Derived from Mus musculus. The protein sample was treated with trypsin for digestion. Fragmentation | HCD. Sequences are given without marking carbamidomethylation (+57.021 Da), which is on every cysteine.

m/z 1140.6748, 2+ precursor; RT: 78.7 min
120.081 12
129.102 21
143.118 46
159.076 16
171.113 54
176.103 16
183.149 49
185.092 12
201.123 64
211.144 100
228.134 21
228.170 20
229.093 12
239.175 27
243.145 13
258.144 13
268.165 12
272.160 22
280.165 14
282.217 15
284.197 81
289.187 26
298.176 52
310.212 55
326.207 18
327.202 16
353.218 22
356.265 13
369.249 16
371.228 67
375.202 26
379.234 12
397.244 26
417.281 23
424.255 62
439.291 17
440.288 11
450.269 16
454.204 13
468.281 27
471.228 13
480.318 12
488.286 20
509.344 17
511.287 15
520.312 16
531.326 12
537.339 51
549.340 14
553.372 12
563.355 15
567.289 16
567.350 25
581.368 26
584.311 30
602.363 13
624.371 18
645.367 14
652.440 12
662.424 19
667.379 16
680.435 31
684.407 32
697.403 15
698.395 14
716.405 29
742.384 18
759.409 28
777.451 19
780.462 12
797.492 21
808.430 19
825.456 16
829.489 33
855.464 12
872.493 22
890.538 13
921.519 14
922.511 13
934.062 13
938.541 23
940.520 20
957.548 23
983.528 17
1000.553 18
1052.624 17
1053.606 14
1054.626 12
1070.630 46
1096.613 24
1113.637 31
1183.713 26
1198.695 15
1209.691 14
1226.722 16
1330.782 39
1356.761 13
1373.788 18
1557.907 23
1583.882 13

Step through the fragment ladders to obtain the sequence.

Given a precursor m/z of 1140.6748 and a charge of 2+, the neutral mass equals 2279.335 Da.

We read the y series from the C-terminus, starting from water plus a proton (19.018):
y1 176.103: +157.085 = R(+0.98)
y2 289.187: +113.084 = L/I
y3 417.281: +128.094 = K
y4 531.326: +114.045 = N
y5 645.367: +114.041 = N
y6 759.409: +114.042 = N
y7 872.493: +113.084 = L/I
y8 1000.553: +128.060 = Q
y9 1113.637: +113.084 = L/I
y10 1226.722: +113.085 = L/I
y11 1373.788: +147.066 = F
Remainder from the last y ion to MH+: 906.55 = a gap, not read here

Start at 1.007 (a proton) and follow the b series from the N-terminus:
b2 171.113: +170.106 = tentatively A + V, or G + L/I, order unknown
b3 284.197: +113.084 = L/I
b4 371.228: +87.031 = S
b5 468.281: +97.053 = P
b6 581.368: +113.087 = L/I
b7 680.435: +99.067 = V
b 1054.626: +374.191 = a gap, not read here

Joining the ladders at b 680.435 and y 1373.788: 227.13 = tentatively A + R, or L/I + N, or Q + V, order unknown

Partial sequence: [170.106 Da]LSPLV[227.13 Da]FLLQLNNNKLR(cit). L stands for leucine or isoleucine, which have the same mass.

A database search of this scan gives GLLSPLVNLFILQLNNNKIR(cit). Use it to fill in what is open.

170.106 Da is GL, whose residues add up to 170.106.
227.13 Da is NL, whose residues add up to 227.127.
Calculated mass 2279.337 Da; observed 2279.335 Da.

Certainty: very likely
Fragment annotation: Imm-F = 120.081; a2+ = 143.118; y1-NH3+ = 159.076; b2+ = 171.113; y1+ = 176.103; y2-NH3+ = 272.160; int. LSP-H2O = 280.165; b3+ = 284.197; y2+ = 289.187; int. LSP = 298.176; int. PLV = 310.212; int. LVN = 327.202; b4-H2O+ = 353.218; b4+ = 371.228; int. NLF = 375.202; int. SPLV = 397.244; y3+ = 417.281; int. PLVN = 424.255; a5+ = 440.288; b5-H2O+ = 450.269; b5+ = 468.281; int. NNNK = 471.228; int. NLFI = 488.286; y4+ = 531.326; int. PLVNL = 537.339; a6+ = 553.372; b6-H2O+ = 563.355; b6+ = 581.368; y5+ = 645.367; a7+ = 652.440; b7-H2O+ = 662.424; b7+ = 680.435; int. PLVNLF = 684.407; y6-NH3+ = 742.384; y6+ = 759.409; b8-NH3+ = 777.451; y7-NH3+ = 855.464; y7+ = 872.493; b9-NH3+ = 890.538; y8-NH3+ = 983.528; y8+ = 1000.553; b10+ = 1054.626; y9-NH3+ = 1096.613; y9+ = 1113.637; y10-NH3+ = 1209.691; y10+ = 1226.722; y11-NH3+ = 1356.761; y11+ = 1373.788; y13-NH3+ = 1583.882